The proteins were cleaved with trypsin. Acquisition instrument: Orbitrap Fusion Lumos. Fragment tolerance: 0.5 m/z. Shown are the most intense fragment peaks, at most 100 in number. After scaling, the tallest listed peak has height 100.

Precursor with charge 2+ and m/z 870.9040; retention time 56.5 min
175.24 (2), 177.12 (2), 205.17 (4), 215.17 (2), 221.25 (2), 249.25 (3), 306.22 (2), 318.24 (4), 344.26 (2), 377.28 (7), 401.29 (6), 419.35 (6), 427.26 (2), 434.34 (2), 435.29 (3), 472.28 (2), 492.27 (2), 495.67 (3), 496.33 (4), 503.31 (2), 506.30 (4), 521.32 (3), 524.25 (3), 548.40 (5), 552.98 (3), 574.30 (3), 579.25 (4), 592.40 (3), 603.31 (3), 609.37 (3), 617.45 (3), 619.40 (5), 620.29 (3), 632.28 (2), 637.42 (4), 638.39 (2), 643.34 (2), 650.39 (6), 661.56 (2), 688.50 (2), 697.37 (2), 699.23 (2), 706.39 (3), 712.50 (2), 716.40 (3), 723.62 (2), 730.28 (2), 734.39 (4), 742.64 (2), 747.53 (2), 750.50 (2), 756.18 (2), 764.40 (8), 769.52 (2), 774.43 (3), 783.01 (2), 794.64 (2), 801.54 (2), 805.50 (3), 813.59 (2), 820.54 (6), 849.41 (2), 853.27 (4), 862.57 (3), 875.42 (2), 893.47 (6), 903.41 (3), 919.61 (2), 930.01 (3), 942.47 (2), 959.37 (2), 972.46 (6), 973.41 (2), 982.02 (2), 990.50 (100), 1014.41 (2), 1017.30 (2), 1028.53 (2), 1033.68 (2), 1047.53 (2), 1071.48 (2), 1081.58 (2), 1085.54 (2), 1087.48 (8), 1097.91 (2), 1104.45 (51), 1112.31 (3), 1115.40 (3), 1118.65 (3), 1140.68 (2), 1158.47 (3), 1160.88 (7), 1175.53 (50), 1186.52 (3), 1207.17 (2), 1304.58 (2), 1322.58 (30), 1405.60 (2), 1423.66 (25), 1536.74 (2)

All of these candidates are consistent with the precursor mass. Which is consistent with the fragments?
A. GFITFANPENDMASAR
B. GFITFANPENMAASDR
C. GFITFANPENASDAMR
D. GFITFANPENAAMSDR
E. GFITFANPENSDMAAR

GFITFANPENASDAMR, candidate C. Matching the b and y ions to the spectrum gives 18 for A, 19 for B, 22 for C, 20 for D and 18 for E.

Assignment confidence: very high, 99%
Peak identities:
m/z 175.24: y1
m/z 177.12: a2
m/z 205.17: b2
m/z 306.22: y2
m/z 318.24: b3
m/z 377.28: y3
m/z 401.29: b4-H2O
m/z 419.35: b4
m/z 492.27: y4
m/z 548.40: b5-H2O
m/z 579.25: y5
m/z 609.37: a6
m/z 619.40: b6-H2O
m/z 620.29: b6-H2O 13C
m/z 637.42: b6
m/z 638.39: b6 13C
m/z 650.39: y6
m/z 734.39: b7-NH3
m/z 764.40: y7
m/z 820.54: a8
m/z 875.42: y8-H2O
m/z 893.47: y8
m/z 972.46: y9-H2O
m/z 990.50: y9
m/z 1087.48: y10-NH3
m/z 1104.45: y10
m/z 1175.53: y11
m/z 1304.58: y12-H2O
m/z 1322.58: y12
m/z 1405.60: y13-H2O
m/z 1423.66: y13